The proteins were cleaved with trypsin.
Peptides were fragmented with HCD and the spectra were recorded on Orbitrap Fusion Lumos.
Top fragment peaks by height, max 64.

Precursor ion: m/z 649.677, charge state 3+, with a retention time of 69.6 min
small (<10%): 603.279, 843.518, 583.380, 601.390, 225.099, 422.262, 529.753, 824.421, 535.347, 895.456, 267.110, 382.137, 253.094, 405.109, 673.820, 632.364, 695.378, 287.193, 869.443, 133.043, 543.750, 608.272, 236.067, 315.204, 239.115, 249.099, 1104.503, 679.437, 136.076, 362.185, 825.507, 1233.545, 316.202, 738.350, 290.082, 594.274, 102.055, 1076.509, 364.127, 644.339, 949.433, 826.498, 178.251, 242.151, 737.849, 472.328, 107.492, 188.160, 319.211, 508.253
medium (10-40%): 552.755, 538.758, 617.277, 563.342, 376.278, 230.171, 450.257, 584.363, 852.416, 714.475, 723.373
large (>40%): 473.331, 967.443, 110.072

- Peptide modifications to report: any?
  Yes, the peptide carries a TMT 6/10/11-plex tag on the N-terminus, carbamidomethylation on C4 and a TMT 6/10/11-plex tag on K12.

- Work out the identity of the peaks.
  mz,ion
376.278,y1
473.331,y2
601.390,y3
714.475,y4
843.518,y5
422.262,y5++
287.193,b1
450.257,b2
563.342,b3
723.373,b4
852.416,b5
967.443,b6
1104.503,b7
552.755,b7++
1233.545,b8
617.277,b8++
673.820,b9++
737.849,b10++
583.380,y3-H2O
584.363,y3-NH3
825.507,y5-H2O
826.498,y5-NH3
949.433,b6-H2O
543.750,b7-H2O++
608.272,b8-H2O++
535.347,a3
695.378,a4
824.421,a5
1076.509,a7
225.099,DH-CO internal
239.115,HE-CO internal
242.151,LQ internal
249.099,HE-H2O internal
253.094,DH internal
267.110,HE internal
290.082,C[Carbamidomethyl]E internal
364.127,EDH-H2O internal
382.137,EDH internal
405.109,C[Carbamidomethyl]ED internal
508.253,HELQ internal
102.055,imm. E
110.072,imm. H
133.043,imm. C(cam)
136.076,imm. Y
230.171,tag ion
738.350,b10++ isotope

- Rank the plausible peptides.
  [TMT6plex]-GYIC[Carbamidomethyl]EDHELQPK[TMT6plex] (prob. 0.99)

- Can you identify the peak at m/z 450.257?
  The identity of the m/z 450.257 peak is b2: the first 2 residues (GY), charge 1+.